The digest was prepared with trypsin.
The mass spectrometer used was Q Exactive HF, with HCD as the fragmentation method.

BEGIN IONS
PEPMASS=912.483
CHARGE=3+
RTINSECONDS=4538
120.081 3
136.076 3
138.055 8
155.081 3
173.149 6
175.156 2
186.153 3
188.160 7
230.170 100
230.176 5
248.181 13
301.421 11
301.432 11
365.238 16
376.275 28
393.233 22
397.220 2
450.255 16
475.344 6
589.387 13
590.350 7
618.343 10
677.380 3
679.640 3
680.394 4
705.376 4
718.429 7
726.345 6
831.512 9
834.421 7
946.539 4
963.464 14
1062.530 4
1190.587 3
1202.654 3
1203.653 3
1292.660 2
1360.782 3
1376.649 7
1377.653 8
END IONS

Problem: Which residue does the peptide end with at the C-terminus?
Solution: Lysine, written K.

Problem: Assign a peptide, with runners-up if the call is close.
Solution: (+229.16)-YGPASEEVQADSGIRDLENVK(+229.16) - very high

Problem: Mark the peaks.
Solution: {"136.076": "immonium Y", "155.081": "int(GP)", "230.170": "whole tag", "365.238": "a1", "376.275": "y1", "393.233": "b1", "450.255": "b2", "475.344": "y2", "589.387": "y3", "590.350": "a4", "618.343": "b4", "677.380": "a5", "680.394": "y10 2+", "705.376": "b5", "718.429": "y4", "831.512": "y5", "834.421": "b6", "946.539": "y6", "963.464": "b7", "1062.530": "b8", "1190.587": "b9", "1376.649": "b11", "1377.653": "b11 M+1"}

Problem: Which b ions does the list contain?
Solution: b1, b2, b4, b5, b6, b7, b8, b9 and b11.

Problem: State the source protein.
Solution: Rho guanine nucleotide exchange factor 12 (Arhgef12, Q8R4H2), residues 1284 to 1304.

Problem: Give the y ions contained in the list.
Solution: y1, y2, y3, y4, y5, y6 and y10.